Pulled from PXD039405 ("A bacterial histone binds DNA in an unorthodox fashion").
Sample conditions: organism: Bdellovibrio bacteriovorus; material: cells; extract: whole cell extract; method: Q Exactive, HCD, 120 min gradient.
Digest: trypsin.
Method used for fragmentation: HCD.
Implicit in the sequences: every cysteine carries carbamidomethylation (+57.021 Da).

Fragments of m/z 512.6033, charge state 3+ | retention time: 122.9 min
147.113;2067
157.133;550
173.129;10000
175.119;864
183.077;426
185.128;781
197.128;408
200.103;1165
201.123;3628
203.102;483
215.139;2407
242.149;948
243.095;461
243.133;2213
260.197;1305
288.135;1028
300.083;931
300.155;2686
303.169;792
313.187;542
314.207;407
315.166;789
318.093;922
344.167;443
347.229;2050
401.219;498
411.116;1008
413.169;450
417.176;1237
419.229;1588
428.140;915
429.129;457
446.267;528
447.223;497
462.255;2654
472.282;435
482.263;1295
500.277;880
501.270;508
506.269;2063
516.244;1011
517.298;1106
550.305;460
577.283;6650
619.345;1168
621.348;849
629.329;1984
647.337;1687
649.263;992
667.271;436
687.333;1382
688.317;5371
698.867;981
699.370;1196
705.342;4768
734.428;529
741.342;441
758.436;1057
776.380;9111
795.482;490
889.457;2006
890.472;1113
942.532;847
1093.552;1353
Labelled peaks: 147.113 = y1; 157.133 = int(LA-CO); 173.129 = a2; 185.128 = int(LA); 200.103 = int(AQ); 201.123 = b2; 215.139 = int(LE-CO); 243.133 = int(LE); 260.197 = y2; 300.083 = int(DDS-H2O); 300.155 = int(LEG); 313.187 = int(LAQ); 314.207 = b3; 318.093 = int(DDS); 344.167 = y6-H2O^2; 347.229 = y3; 447.223 = int(LEGF); 462.255 = y4; 482.263 = b5-H2O; 500.277 = b5; 577.283 = y5; 619.345 = a6; 629.329 = b6-H2O; 647.337 = b6; 687.333 = y6-H2O; 688.317 = y6-NH3; 705.342 = y6; 776.380 = y7; 889.457 = y8; 1093.552 = y10
Leading candidate: TVLEGFLAQDDSLK
Conf.: secure
Chemical formula: C68H110N16O24
Error: +0.1 ppm
Explained intensity: 73%
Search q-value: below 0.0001
Source protein: Dienelactone hydrolase family protein (Bd0982, Q6MP81)
Residues: 34-47
Observed mass: 1534.788 Da